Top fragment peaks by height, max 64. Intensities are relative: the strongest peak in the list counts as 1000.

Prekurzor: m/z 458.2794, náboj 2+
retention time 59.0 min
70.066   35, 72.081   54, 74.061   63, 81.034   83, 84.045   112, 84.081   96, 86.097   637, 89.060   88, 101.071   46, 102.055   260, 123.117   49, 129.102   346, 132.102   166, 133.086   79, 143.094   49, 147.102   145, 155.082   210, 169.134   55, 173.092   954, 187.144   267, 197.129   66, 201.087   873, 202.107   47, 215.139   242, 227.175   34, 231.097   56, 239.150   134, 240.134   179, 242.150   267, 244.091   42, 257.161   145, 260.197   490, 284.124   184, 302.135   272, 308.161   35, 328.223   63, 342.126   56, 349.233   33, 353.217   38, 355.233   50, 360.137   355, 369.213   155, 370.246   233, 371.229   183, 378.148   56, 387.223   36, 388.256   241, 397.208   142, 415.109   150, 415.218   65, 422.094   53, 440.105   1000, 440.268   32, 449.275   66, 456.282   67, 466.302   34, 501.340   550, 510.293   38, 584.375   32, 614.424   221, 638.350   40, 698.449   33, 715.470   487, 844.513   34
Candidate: AETIIQKI
Assignment confidence: confident, 98%
PTMs: none
Formula: C41H74N10O13
Calculated monoisotopic mass: 914.5437 Da
Mass error: +0.6 ppm
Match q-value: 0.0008
Taxon: Homo sapiens
Assignments: 74.06 is imm(T), 84.05 is imm(E-18), 84.08 is imm(K-17), 86.10 is imm(L/I), 101.07 is imm(Q), 102.06 is imm(E), 132.10 is y1, 173.09 is a2, 187.14 is int TI-28, 197.13 is int TI-18, 201.09 is b2, 215.14 is int TI, 227.18 is int II, 231.10 is int ET, 242.15 is int IQ, 257.16 is int QK, 260.20 is y2, 284.12 is b3-18, 302.14 is b3, 328.22 is int TII, 349.23 is y6-18^2, 355.23 is int IIQ, 370.25 is y3-18, 371.23 is y3-17, 387.22 is a4, 388.26 is y3, 397.21 is b4-18, 415.22 is b4, 449.28 is parent-18^2, 456.28 is int TIIQ, 501.34 is y4, 510.29 is b5-18, 614.42 is y5, 638.35 is b6-18, 698.45 is y6-17, 715.47 is y6, 844.51 is y7

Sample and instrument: Source species: Homo sapiens. The sample: strain: HMy2.C1R transfected with HLA-B*40:02; material: B lymphoblastoid cells; extract: HLA class I-bound peptides (W6/32 immunoaffinity, acid elution). A protease was not used on the sample before the peptides were measured. The mass spectrometer used was Q Exactive, with HCD as the fragmentation method.